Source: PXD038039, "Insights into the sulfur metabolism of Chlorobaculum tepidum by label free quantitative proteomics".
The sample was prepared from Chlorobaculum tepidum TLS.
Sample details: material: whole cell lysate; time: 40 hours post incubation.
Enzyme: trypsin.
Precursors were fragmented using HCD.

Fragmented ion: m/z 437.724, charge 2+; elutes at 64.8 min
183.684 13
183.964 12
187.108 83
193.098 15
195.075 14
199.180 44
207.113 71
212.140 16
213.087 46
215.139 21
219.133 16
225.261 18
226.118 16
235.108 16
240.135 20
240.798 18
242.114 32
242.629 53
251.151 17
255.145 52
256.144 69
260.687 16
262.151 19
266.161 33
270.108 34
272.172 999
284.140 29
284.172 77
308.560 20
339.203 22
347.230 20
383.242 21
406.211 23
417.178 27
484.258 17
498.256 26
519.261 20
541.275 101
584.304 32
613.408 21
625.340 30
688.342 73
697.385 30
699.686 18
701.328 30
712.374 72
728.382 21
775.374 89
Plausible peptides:
1) VSFGPDPR, very high
Modifications: none
Molecular formula: C39H59N11O12
Calculated monoisotopic mass: 873.4345 Da
Explained intensity: 64%
Backbone bonds with an ion: 5 of 7
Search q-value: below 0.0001
From protein: RNA 2',3'-cyclic phosphodiesterase (CT0595, Q8KET7)
Species: Chlorobaculum tepidum
Precursor neutral mass: 873.433 Da
Stretches of unproven order: P5-D6, P7-R8
Fragment ions: 187.108 = b2 | 207.113 = int(SF-CO) | 213.087 = int(PD) | 235.108 = int(SF) | 242.629 = y4++ | 255.145 = y2-NH3 | 270.108 = int(GPD) | 272.172 = y2 | 417.178 = int(FGPD) | 541.275 = y5 | 688.342 = y6 | 775.374 = y7